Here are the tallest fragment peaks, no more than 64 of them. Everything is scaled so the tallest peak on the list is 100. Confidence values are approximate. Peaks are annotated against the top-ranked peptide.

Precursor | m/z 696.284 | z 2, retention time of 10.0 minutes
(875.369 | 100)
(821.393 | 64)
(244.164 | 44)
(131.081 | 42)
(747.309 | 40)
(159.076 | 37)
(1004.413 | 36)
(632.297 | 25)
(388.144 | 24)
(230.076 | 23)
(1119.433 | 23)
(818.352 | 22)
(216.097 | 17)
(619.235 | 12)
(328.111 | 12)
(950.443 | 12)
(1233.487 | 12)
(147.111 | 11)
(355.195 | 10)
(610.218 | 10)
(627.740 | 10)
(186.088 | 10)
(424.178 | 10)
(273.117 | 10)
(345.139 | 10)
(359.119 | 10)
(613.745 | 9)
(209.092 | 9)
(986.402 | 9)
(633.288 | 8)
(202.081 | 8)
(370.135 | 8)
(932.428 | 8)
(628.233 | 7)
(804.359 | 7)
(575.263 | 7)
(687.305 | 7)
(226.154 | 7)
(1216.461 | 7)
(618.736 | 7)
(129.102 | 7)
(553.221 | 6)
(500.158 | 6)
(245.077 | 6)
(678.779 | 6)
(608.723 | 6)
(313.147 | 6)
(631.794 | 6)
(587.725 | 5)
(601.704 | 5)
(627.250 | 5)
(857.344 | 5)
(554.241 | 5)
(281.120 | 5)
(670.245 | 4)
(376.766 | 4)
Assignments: y1 147.11 | y2 244.16 | y5 575.26 | y7 747.31 | y8 818.35 | y9 875.37 | y10 1004.41 | y11 1119.43 | y12 1233.49 | b2 159.08 | b3 273.12 | b4 388.14 | y1-H2O 129.10 | y2-H2O 226.15 | y3-H2O 355.20 | y10-H2O 986.40 | y12-NH3 1216.46 | y12-NH3^2 608.72 | b4-H2O 370.14 | b5-NH3 500.16 | a2 131.08 | internal AN 186.09 | internal ND-CO 202.08 | internal ND 230.08 | internal DE 245.08 | internal NDE 359.12
Sequences that fit:
1. SANDEGADGSDEPK (confidence 99%)
Matched intensity: 63%; Bond coverage: 9 of 13; Protein: Lupus La protein (ssb-1, O01806); Taxon: Caenorhabditis elegans; Precursor neutral mass: 1390.553 Da

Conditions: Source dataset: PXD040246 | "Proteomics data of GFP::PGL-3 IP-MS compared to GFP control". Biological source: Caenorhabditis elegans. Experimental condition: material: embryos; treatment: heat stress (26 °C); extract: GFP-Trap immunoprecipitation. Digestion of the proteins employed trypsin. Peptides were fragmented with HCD and the spectra were recorded on Orbitrap Exploris 480.